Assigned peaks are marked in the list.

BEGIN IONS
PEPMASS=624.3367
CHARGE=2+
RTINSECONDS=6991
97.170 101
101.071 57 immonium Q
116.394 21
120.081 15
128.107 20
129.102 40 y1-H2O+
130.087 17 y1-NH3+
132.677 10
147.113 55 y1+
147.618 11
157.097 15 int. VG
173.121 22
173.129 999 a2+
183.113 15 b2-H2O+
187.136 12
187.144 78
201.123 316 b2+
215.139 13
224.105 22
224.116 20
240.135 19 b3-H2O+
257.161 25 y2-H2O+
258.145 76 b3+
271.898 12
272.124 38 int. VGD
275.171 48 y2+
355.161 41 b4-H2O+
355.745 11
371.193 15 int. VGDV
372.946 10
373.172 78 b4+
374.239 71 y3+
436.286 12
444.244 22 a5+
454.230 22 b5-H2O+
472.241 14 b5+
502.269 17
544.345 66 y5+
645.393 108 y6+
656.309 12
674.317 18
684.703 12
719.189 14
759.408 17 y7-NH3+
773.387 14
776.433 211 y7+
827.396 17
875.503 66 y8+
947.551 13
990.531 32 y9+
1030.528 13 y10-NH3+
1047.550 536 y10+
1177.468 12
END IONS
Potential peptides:
- TVGDVMTGIVQK: 99%
Modified residues: none
Monoisotopic mass: 1246.6591 Da
Precursor error: -0.2 ppm
Matched intensity: 85%
Cleavages seen: 9 of 11
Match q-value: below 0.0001
Neutral mass: 1246.659 Da

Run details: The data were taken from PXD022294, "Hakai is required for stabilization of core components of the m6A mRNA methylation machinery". Species of origin: Drosophila melanogaster. Sample conditions: strain: S2R+; material: cells; genotype: control knockdown (lacZ dsRNA). Proteins were subjected to digestion with trypsin. MS2 spectra: HCD, acquired on Q Exactive Plus.